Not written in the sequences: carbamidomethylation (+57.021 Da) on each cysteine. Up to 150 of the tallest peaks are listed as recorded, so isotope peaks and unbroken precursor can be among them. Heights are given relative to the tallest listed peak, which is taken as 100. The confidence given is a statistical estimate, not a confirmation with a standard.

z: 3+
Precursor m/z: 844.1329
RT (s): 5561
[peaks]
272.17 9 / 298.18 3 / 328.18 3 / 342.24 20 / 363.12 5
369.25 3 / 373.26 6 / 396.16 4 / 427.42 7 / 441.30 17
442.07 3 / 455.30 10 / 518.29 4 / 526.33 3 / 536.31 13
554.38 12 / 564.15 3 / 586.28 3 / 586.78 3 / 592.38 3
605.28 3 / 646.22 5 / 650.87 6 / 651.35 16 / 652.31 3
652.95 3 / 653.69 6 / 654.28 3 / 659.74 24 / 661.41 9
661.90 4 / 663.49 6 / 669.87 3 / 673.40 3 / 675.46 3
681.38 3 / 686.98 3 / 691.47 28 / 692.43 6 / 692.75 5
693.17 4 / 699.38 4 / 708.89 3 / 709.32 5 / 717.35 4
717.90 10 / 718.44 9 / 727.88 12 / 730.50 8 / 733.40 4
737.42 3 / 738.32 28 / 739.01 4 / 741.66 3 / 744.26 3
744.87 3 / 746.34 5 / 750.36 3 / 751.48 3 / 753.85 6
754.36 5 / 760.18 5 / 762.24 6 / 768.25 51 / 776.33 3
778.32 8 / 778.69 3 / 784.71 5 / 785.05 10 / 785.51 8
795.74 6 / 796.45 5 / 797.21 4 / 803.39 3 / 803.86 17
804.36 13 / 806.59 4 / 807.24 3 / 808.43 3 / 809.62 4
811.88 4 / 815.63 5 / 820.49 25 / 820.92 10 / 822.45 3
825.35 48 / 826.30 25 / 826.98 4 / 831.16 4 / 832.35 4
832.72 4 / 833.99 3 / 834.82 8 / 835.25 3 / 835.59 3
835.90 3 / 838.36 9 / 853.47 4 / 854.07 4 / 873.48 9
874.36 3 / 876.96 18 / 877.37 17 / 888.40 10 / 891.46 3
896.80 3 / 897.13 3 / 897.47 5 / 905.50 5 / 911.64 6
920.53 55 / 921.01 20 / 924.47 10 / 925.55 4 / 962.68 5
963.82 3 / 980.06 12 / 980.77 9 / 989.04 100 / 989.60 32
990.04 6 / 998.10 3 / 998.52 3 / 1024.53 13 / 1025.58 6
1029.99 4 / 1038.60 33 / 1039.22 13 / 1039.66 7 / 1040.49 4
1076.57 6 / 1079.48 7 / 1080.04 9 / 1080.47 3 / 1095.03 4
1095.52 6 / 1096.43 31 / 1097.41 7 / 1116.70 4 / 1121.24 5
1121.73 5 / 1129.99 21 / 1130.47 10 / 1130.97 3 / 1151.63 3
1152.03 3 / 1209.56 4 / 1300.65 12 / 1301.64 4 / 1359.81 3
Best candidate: IDILVHSLANGPEVTRPLLETSR (0.99)
Monoisotopic mass: 2529.3915 Da
Precursor mass error: -5.8 ppm
Share of listed intensity explained: 40%
Neutral mass: 2529.377 Da
Order not shown by the fragments: I1-D2, G11-P12, V14-R16, L18-R23
Assigned peaks: y18++ = 989.04, y17++ = 920.53, y21+++ = 768.25, y19++ = 1038.60, b6 = 691.47, y15++ = 820.49, y18+++ = 659.74, b3 = 342.24, y16++ = 876.96, y11++ = 651.35, b5-H2O = 536.31, b5 = 554.38, y11 = 1300.65, y13++ = 727.88, y18-H2O++ = 980.06, b4 = 455.30, y14++ = 785.05, p-H2O+++ = 838.36, y6 = 718.44, b8-H2O = 873.48, b7 = 778.32, b6 iso1 = 692.43, b10 = 1076.57, y7 = 815.63, b9 = 962.68, y11 iso1 = 1301.64, b13 = 1359.81, b8-H2O iso1 = 874.36, b8 = 891.46

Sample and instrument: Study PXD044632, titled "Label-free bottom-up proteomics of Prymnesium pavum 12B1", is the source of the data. Sample species: Prymnesium parvum. Sample conditions: strain: 12B1; material: lyophilized cell pellet; extract: tryptic peptides (urea/SDS lysate). The digesting enzyme was trypsin. MS instrument: Orbitrap Fusion | fragmentation: CID. Fragment masses are of low resolution, good to about 0.5 m/z.